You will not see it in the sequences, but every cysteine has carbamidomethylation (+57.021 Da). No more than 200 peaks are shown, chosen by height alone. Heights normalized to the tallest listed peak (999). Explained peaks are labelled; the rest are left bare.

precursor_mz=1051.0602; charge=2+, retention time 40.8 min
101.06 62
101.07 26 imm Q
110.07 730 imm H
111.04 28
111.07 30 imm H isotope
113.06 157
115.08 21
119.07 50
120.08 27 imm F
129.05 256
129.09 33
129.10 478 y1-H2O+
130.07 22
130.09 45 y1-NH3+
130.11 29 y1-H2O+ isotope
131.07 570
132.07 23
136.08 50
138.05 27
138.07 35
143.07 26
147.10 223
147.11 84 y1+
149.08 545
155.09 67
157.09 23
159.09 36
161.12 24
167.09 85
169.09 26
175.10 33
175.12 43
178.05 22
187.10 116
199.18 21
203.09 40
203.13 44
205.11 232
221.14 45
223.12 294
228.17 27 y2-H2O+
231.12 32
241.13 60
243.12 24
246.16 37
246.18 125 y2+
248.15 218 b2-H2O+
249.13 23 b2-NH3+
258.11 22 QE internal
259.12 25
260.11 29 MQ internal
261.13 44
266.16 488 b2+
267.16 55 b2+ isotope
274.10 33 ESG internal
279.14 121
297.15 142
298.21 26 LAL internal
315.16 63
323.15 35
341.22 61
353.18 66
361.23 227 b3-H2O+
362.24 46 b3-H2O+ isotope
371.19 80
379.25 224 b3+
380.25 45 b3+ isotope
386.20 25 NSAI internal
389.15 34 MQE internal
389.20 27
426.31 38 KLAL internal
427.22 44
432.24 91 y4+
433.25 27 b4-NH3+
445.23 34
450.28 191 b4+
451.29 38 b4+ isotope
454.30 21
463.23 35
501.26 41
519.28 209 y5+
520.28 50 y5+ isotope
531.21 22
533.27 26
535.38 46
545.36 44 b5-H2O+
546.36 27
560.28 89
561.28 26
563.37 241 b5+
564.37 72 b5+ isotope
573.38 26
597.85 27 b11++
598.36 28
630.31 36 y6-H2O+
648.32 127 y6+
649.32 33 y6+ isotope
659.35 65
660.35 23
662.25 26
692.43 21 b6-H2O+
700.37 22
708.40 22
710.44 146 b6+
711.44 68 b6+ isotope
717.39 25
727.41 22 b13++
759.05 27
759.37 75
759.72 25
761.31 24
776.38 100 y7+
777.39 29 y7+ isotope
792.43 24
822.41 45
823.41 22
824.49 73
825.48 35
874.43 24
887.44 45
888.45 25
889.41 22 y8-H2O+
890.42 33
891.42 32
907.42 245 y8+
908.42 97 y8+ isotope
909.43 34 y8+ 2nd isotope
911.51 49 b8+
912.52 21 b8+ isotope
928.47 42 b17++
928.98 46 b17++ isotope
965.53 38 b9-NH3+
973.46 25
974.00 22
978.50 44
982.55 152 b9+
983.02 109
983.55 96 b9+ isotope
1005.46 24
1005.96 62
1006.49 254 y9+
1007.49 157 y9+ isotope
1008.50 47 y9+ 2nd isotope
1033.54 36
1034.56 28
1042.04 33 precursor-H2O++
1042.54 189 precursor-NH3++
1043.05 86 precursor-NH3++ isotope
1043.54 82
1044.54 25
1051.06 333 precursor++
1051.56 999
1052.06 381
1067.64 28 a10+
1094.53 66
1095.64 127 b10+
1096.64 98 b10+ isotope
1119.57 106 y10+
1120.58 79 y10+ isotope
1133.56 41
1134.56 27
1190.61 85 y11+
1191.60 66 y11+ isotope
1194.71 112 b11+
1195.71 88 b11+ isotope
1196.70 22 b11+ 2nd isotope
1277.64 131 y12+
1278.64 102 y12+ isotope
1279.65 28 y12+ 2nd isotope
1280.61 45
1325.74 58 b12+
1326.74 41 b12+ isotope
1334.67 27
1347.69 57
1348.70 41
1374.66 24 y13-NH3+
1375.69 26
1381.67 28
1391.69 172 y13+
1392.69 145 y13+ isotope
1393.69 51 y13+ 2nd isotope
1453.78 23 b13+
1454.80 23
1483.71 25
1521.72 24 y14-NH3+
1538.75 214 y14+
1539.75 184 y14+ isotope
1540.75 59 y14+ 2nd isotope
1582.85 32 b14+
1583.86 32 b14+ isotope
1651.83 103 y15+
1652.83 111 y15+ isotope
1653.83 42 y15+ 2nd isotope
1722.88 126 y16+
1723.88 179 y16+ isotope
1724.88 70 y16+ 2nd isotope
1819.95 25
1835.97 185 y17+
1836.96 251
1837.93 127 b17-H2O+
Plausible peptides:
* HKLALFNSAIVMQESGEVK: near certain
Monoisotopic mass: 2100.1038 Da | Share of listed intensity explained: 56% | Protein: Protein O-mannosyl-transferase TMTC3 (TMTC3, Q6ZXV5) | Protein's organism: Homo sapiens | Measured neutral mass: 2100.106 Da

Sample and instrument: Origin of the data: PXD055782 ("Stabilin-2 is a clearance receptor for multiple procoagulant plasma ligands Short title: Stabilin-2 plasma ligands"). Sample origin: Homo sapiens. Experimental condition: material: cultured cells incubated with human plasma; treatment: human plasma and biotin (TurboID proximity labeling); extract: streptavidin pull-down of biotinylated proteins. Proteolysis was carried out with trypsin. Fragment spectra were generated by HCD and measured on Q Exactive.